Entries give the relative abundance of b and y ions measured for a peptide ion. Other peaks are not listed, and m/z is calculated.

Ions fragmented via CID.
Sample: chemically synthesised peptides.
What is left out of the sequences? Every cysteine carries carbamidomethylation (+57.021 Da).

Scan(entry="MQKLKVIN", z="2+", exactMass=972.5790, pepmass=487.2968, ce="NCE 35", moz=[246.1448, 260.1064, 345.2133, 357.7473, 364.7280, 388.2013, 421.2701, 473.3082, 501.2854, 586.3923, 629.3803, 714.4872, 728.4487, 841.5328, 842.5458], intensity=[8, 28, 3, 8, 6, 5, 100, 13, 10, 30, 6, 67, 12, 25, 17], label=["y2", "b2", "y3", "y6^2", "b6^2", "b3", "b7^2", "y4", "b4", "y5", "b5", "y6", "b6", "b7", "y7"])

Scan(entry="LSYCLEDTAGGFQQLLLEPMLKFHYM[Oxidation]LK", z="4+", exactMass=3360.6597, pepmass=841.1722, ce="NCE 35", moz=[285.4792, 328.1775, 354.1809, 364.1867, 365.8722, 409.5523, 427.7151, 441.9033, 484.9174, 491.7626, 522.6121, 524.2173, 548.3046, 570.2956, 598.0015, 613.8248, 637.3014, 640.6877, 662.3513, 683.3739, 707.3545, 726.8726, 732.3967, 751.4039, 766.3440, 770.4110, 783.4146, 794.0900, 827.7726, 854.4229, 866.1149, 881.3710, 896.4987, 909.1292, 931.4644, 946.8238, 960.5279, 982.4186, 985.8188, 1000.1674, 1024.5573, 1034.8307, 1053.4557, 1054.5219, 1072.5253, 1083.5325, 1095.6019, 1098.0914, 1110.4772, 1126.6022, 1155.1129, 1167.4987, 1190.6315, 1226.6425, 1241.1553, 1254.6293, 1298.6687, 1314.5671, 1323.6952, 1363.1901, 1396.6930, 1419.7321, 1442.6256, 1452.7378, 1570.6842], intensity=[1, 2, 2, 2, 2, 2, 1, 1, 2, 3, 3, 9, 3, 7, 6, 5, 14, 5, 64, 8, 11, 53, 25, 32, 22, 67, 100, 52, 38, 10, 34, 18, 97, 82, 3, 86, 80, 16, 29, 66, 53, 14, 17, 51, 7, 15, 9, 20, 10, 33, 99, 15, 21, 2, 8, 8, 13, 7, 5, 5, 1, 2, 5, 2, 3], label=["y6^3", "y7^3", "y5^2", "b3", "y8^3", "y9^3", "y6^2", "y10^3", "y11^3", "y7^2", "y12^3", "b4", "y8^2", "y4", "y14^3", "y9^2", "b5", "y15^3", "y10^2", "y16^3", "y5", "y11^2", "y17^3", "y18^3", "b6", "y19^3", "y12^2", "y20^3", "y21^3", "y6", "y22^3", "b7", "y14^2", "y23^3", "b24^3", "y24^3", "y15^2", "b8", "b25^3", "y25^3", "y16^2", "b26^3", "b9", "y26^3", "b27^3", "y27^3", "y8", "y17^2", "b10", "y18^2", "y19^2", "b11", "y20^2", "y9", "y21^2", "b22^2", "y22^2", "b12", "y10", "y23^2", "b24^2", "y24^2", "b13", "y11", "b14"])

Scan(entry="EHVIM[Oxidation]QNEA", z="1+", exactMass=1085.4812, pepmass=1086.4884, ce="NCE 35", moz=[366.1772, 461.1991, 479.2613, 608.2344, 626.2966, 721.3185, 754.3552, 820.3869, 868.3982, 957.4459, 997.4407], intensity=[9, 27, 8, 83, 12, 45, 33, 16, 36, 7, 100], label=["b3", "y4", "b4", "y5", "b5", "y6", "b6", "y7", "b7", "y8", "b8"])

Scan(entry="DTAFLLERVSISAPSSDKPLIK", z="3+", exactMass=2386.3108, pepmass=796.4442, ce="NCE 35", moz=[260.1969, 288.1190, 357.2314, 373.2809, 400.7475, 435.1874, 444.2635, 470.3337, 473.7533, 492.7899, 523.2875, 528.3084, 548.2715, 566.8035, 571.8244, 598.4286, 623.3455, 628.3665, 661.3555, 666.8615, 671.8824, 702.3801, 713.4556, 721.4167, 750.9065, 800.4876, 863.9885, 887.5197, 895.4520, 920.5306, 946.4993, 959.4995, 977.0726, 984.5724, 1008.0258, 1045.5676, 1050.6068, 1055.6095, 1064.5679, 1086.1254, 1121.1099, 1132.5997, 1136.6492, 1142.6416, 1245.6837, 1255.7256, 1332.7158, 1342.7577, 1403.7529], intensity=[2, 2, 2, 2, 1, 5, 3, 10, 9, 44, 3, 8, 7, 5, 10, 14, 3, 8, 9, 8, 4, 6, 6, 8, 2, 3, 14, 12, 3, 23, 10, 6, 27, 100, 3, 16, 13, 10, 5, 4, 3, 11, 1, 15, 13, 4, 7, 1, 23], label=["y2", "b3", "y6^2", "y3", "y7^2", "b4", "y8^2", "y4", "b8^2", "y9^2", "b9^2", "y10^2", "b5", "b10^2", "y11^2", "y5", "b11^2", "y12^2", "b6", "b12^2", "y13^2", "b13^2", "y6", "y14^2", "b14^2", "y7", "y16^2", "y8", "b17^2", "y17^2", "b8", "b18^2", "y18^2", "y9", "b19^2", "b9", "y19^2", "y10", "b20^2", "y20^2", "b21^2", "b10", "y21^2", "y11", "b11", "y12", "b12", "y13", "b13"])

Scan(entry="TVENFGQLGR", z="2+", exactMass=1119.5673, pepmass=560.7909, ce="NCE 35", moz=[175.1190, 201.1234, 232.1404, 330.1660, 339.1901, 345.2245, 444.2089, 460.7329, 473.2831, 510.2671, 530.3045, 591.2773, 648.2988, 677.3729, 776.3574, 791.4158, 889.4414, 920.4584, 946.4629], intensity=[3, 24, 27, 10, 2, 32, 10, 41, 12, 4, 82, 25, 2, 26, 6, 39, 8, 100, 3], label=["y1", "b2", "y2", "b3", "y6^2", "y3", "b4", "y8^2", "y4", "y9^2", "y5", "b5", "b6", "y6", "b7", "y7", "b8", "y8", "b9"])

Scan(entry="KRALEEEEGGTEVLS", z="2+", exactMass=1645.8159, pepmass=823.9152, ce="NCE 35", moz=[469.3245, 598.3671, 600.7964, 665.3177, 714.8519, 727.4097, 771.3939, 791.3781, 856.4523, 985.4949, 1042.5164, 1099.5378, 1200.5854, 1329.6281, 1428.6965, 1518.7281], intensity=[1, 4, 2, 21, 58, 5, 100, 2, 6, 9, 3, 3, 2, 3, 2, 1], label=["b4", "b5", "b11^2", "b12^2", "b13^2", "b6", "b14^2", "y8", "b7", "b8", "b9", "b10", "b11", "b12", "b13", "y14"])

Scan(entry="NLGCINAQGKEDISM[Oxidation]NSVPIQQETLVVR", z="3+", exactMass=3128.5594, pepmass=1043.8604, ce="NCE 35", moz=[373.2558, 445.1864, 486.3398, 558.2704, 587.3875, 591.8457, 641.3799, 672.3134, 716.4301, 741.9174, 743.3505, 815.4351, 844.4887, 858.9511, 871.4091, 881.3984, 915.4931, 924.9144, 928.4305, 972.5472, 973.0066, 974.4486, 1022.9750, 1079.5170, 1085.6313, 1101.5753, 1130.0861, 1143.5463, 1182.6841, 1185.5681, 1194.1154, 1207.5756, 1229.6339, 1272.0969, 1281.7526, 1286.6554, 1300.5950, 1322.6207, 1343.1974, 1368.7845, 1379.1627, 1413.6791, 1428.6969, 1451.7235, 1478.2312, 1482.8275, 1500.7111, 1947.8899], intensity=[2, 1, 2, 1, 2, 14, 2, 2, 3, 1, 2, 2, 6, 3, 4, 6, 4, 11, 4, 8, 5, 32, 7, 2, 2, 1, 5, 3, 100, 7, 3, 3, 3, 3, 5, 5, 1, 3, 4, 3, 5, 8, 4, 3, 4, 1, 2, 4], label=["y3", "b4", "y4", "b5", "y5", "y10^2", "y11^2", "b6", "y6", "y13^2", "b7", "y14^2", "y7", "y15^2", "b8", "b16^2", "y16^2", "b17^2", "b9", "y8", "y17^2", "b18^2", "b19^2", "b20^2", "y9", "y19^2", "y20^2", "b21^2", "y10", "b11", "y21^2", "b22^2", "y22^2", "b23^2", "y11", "y23^2", "b12", "b24^2", "y24^2", "y12", "b25^2", "b13", "b26^2", "y26^2", "b27^2", "y13", "b14", "b18"])

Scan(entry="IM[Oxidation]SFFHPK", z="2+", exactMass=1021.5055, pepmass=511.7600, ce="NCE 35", moz=[147.1128, 244.1656, 261.1267, 348.1588, 381.2245, 381.7003, 390.1809, 438.7073, 455.2180, 495.2272, 528.2929, 642.2956, 675.3613, 762.3933, 779.3545, 876.4073, 909.4287], intensity=[2, 32, 20, 4, 6, 3, 1, 2, 26, 5, 14, 5, 8, 100, 32, 3, 6], label=["y1", "y2", "b2", "b3", "y3", "y6^2", "b6^2", "b7^2", "y7^2", "b4", "y4", "b5", "y5", "y6", "b6", "b7", "y7"])

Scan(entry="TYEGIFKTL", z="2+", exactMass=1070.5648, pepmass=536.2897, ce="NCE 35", moz=[233.1496, 265.1183, 361.2445, 394.1609, 420.2185, 451.1823, 470.7424, 485.7658, 508.3130, 564.2664, 621.3970, 678.4185, 711.3348, 807.4611, 839.4298, 940.4775], intensity=[33, 43, 19, 22, 2, 7, 23, 3, 63, 19, 7, 50, 18, 100, 47, 25], label=["y2", "b2", "y3", "b3", "b7^2", "b4", "b8^2", "y8^2", "y4", "b5", "y5", "y6", "b6", "y7", "b7", "b8"])

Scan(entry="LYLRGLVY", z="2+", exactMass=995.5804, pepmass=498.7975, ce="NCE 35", moz=[182.0812, 277.1547, 281.1496, 358.7263, 390.2387, 394.2336, 408.2605, 442.2554, 451.2551, 546.3398, 603.3613, 607.3562, 716.4454, 720.4403, 815.5138, 883.5036], intensity=[42, 15, 16, 2, 2, 25, 25, 1, 2, 6, 1, 6, 27, 34, 100, 2], label=["y1", "b2", "y2", "b6^2", "b3", "y3", "b7^2", "y7^2", "y4", "b4", "b5", "y5", "b6", "y6", "b7", "y7"])

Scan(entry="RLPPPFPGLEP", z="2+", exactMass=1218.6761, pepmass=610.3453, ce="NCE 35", moz=[245.1132, 270.1924, 354.7132, 367.2452, 415.2187, 464.2980, 488.2924, 512.2715, 552.8137, 561.3508, 708.4191, 756.3926, 805.4719, 853.4454, 950.4982, 975.5775, 1104.6200], intensity=[2, 6, 6, 3, 20, 1, 8, 22, 100, 5, 24, 1, 15, 5, 5, 11, 12], label=["y2", "b2", "b6^2", "b3", "y4", "b4", "b9^2", "y5", "b10^2", "b5", "b6", "y7", "b7", "y8", "y9", "b9", "b10"])

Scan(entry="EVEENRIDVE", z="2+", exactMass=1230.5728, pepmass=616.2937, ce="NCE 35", moz=[229.1183, 247.1288, 316.1741, 358.1609, 362.1558, 373.1956, 379.1774, 435.7194, 437.7169, 475.2399, 487.2035, 493.2329, 502.2382, 542.7671, 551.7724, 601.2464, 631.3409, 745.3839, 757.3475, 870.4316, 874.4265, 985.4585, 1003.4691, 1084.5270], intensity=[12, 47, 2, 3, 13, 4, 3, 2, 4, 13, 11, 31, 54, 100, 22, 10, 11, 20, 13, 28, 15, 48, 30, 31], label=["b2", "y2", "y5^2", "b3", "y3", "y6^2", "b6^2", "b7^2", "y7^2", "y4", "b4", "b8^2", "y8^2", "b9^2", "y9^2", "b5", "y5", "y6", "b6", "b7", "y7", "b8", "y8", "b9"])

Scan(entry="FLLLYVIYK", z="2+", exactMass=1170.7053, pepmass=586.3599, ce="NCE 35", moz=[261.1598, 261.6679, 310.1761, 374.2438, 423.2602, 456.2837, 487.3279, 522.3286, 650.3912, 685.3920, 749.4596, 798.4760, 862.5437, 911.5601, 1024.6442, 1025.6071], intensity=[36, 4, 6, 23, 14, 16, 23, 19, 3, 43, 8, 46, 10, 100, 6, 6], label=["b2", "y4^2", "y2", "b3", "y3", "y7^2", "b4", "y4", "b5", "y5", "b6", "y6", "b7", "y7", "y8", "b8"])